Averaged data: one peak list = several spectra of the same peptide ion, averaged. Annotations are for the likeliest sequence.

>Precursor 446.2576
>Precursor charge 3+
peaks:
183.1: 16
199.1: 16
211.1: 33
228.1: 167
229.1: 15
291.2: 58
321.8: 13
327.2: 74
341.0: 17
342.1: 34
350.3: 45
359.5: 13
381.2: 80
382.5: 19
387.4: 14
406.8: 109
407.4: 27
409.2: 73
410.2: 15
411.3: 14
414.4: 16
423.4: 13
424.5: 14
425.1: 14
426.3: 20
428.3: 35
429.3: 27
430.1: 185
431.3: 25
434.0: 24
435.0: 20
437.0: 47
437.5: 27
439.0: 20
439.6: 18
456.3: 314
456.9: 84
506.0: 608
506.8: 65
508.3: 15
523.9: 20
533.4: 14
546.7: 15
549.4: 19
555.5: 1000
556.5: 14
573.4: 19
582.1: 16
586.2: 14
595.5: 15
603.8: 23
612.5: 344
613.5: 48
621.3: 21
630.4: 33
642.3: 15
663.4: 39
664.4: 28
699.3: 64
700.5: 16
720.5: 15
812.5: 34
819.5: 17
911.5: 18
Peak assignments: 291.2: y3, 699.3: y7, 350.3: y7++, 812.5: y8, 406.8: y8++, 456.3: y9++, 506.0: y10++, 555.5: y11++, 612.5: y12++, 228.1: b2, 327.2: b3, 523.9: b10++, 211.1: b2-NH3, 409.2: b4-NH3, 410.2: b4-NH3 isotope
Matches:
  INVVVIGHVDSGK, probability 0.99
Mods: none
Theoretical neutral mass: 1335.7510 Da
Explained intensity: 69%
Backbone bonds with an ion: 7 of 12
Order not shown by the fragments: G7-D10, S11-K13

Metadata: The biological material was derived from Schizosaccharomyces pombe. The fragmentation method was CID. Low-resolution MS/MS; allow 0.5 m/z on fragment masses.